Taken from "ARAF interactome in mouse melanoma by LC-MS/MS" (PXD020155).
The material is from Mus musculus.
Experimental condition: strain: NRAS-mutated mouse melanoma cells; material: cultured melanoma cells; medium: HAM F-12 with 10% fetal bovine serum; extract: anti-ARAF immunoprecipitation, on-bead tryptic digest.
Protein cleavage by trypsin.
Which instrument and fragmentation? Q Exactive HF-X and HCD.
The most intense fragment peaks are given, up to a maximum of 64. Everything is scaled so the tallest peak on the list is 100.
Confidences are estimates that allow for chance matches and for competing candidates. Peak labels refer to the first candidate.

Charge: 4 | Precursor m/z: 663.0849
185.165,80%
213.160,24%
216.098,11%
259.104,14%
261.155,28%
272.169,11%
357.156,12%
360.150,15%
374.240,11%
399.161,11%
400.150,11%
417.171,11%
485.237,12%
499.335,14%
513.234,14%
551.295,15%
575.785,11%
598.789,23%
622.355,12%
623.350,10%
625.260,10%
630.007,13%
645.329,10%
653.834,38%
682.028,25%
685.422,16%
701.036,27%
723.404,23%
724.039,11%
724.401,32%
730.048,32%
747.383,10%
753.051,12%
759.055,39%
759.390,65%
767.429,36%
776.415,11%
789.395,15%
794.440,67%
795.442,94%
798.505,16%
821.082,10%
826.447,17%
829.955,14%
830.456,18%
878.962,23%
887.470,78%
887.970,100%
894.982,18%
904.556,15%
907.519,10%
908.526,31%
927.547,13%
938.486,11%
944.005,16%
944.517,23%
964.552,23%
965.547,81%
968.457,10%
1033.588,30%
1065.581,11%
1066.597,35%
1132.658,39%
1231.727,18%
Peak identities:
mz,ion
272.169,y2
499.335,y4
685.422,y5
798.505,y6
927.547,y7
826.447,y14^2
551.295,y14^3
894.982,y15^2
938.486,y16^2
682.028,y18^3
701.036,y19^3
730.048,y20^3
759.055,y21^3
821.082,y22^3
357.156,b3-18
759.390,y21^3 isotope
Proposed peptides: {"STWSSGPASHTQASLSHELWKVPR": 0.99}
Modifications: none
Chemical formula: C117H177N35O36
Calculated mass: 2648.3095 Da
Error: +0.4 ppm
Explained intensity: 21%
Protein match: Trinucleotide repeat-containing gene 6C protein (Tnrc6c, Q3UHC0)
Organism: Mus musculus
Measured neutral mass: 2648.310 Da
Residues whose order the peaks leave open: S1-T2, P7-A8, T11-H17, K21-V22, P23-R24
Likely co-fragmented peptide: SGNTGIATTFINK [z=2] - b3 259.104, y2 261.155, b4 360.150, y3 374.240, b5 417.171, y5 622.355, y6 723.404, y7 794.440, y8 907.519